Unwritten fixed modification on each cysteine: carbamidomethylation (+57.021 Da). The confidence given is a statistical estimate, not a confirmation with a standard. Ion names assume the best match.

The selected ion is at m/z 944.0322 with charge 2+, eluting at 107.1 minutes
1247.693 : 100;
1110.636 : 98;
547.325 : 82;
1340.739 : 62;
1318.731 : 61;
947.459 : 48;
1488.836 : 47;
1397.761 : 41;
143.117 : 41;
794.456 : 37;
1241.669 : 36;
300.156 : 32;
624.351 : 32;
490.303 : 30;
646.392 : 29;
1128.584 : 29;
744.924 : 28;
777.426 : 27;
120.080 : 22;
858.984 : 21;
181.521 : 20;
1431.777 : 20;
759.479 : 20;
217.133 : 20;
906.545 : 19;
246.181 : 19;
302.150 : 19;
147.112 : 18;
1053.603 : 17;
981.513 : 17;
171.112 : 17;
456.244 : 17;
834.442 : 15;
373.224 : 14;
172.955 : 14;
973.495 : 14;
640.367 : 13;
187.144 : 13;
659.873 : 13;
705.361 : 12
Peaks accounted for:
| m/z | ion |
|---|---|
| 147.112 | y(1) +K |
| 246.181 | y(2) +V |
| 490.303 | y(4) +PF |
| 547.325 | y(5) +G |
| 646.392 | y(6) +V |
| 759.479 | y(7) +L |
| 906.545 | y(8) +F |
| 1110.636 | y(10) +GF |
| 1247.693 | y(11) +H |
| 624.351 | y(11)(2+) |
| 1318.731 | y(12) +A |
| 659.873 | y(12)(2+) |
| 1488.836 | y(14) +GL |
| 744.924 | y(14)(2+) |
| 794.456 | y(15)(2+) +V |
| 858.984 | y(16)(2+) +E |
| 171.112 | b(2) +GI |
| 300.156 | b(3) +E |
| 456.244 | b(5) +VG |
| 640.367 | b(7) +LA |
| 777.426 | b(8) +H |
| 834.442 | b(9) +G |
| 981.513 | b(10) +F |
| 1128.584 | b(11) +F |
| 1241.669 | b(12) +L |
| 1340.739 | b(13) +V |
| 1397.761 | b(14) +G |
| 143.117 | a(2) |
| 302.150 | internal GPF |
| 120.080 | F immonium |
Peptide call: GIEVGLAHGFFLVGPFVK
ID confidence: 0.99
Monoisotopic mass: 1886.0454 Da
Share of listed intensity explained: 84%
Bond coverage: 15 of 17
Species: Pisum sativum
Residues whose order the peaks leave open: G1-I2, P15-F16

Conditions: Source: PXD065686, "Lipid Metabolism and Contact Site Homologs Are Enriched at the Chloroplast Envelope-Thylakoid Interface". Sample species: Lathyrus oleraceus. Sample conditions: material: chloroplast membrane fraction; extract: sucrose gradient membrane fraction, in-gel tryptic digest. enzyme=trypsin. The instrument was Orbitrap Eclipse.